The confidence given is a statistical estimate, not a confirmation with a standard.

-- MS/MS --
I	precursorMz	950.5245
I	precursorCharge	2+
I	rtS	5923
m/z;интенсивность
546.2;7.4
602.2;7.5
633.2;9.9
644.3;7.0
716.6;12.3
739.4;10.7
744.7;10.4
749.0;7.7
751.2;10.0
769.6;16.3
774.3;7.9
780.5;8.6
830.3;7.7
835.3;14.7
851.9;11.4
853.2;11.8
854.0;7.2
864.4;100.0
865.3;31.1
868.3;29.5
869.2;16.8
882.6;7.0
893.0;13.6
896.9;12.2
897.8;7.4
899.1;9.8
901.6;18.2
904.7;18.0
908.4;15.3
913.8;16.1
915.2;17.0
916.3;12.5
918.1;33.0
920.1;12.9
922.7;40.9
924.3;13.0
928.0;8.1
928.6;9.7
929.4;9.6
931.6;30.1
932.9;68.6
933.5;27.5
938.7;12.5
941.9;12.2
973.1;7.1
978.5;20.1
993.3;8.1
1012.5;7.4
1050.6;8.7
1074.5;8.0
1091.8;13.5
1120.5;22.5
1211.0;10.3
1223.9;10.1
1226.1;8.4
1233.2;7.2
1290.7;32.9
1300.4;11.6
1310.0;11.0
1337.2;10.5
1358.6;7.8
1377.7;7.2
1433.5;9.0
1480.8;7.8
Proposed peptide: TAPINIGLAAFDLLDDIK [highly likely]
Monoisotopic mass: 1899.0353 Da; Share of listed intensity explained: 26%; Cleavages seen: 5 of 17; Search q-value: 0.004; Neutral mass: 1899.034 Da
Ions assigned: 864.4 -> y16 2+ | 922.7 -> b10 | 1290.7 -> y12 | 1120.5 -> y10 | 978.5 -> y8 | 904.7 -> b10-H2O | 716.6 -> y6 | 780.5 -> b8

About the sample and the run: The enzyme used for digestion was trypsin. Peptides were fragmented with CID. Low-resolution MS/MS; allow 0.5 m/z on fragment masses.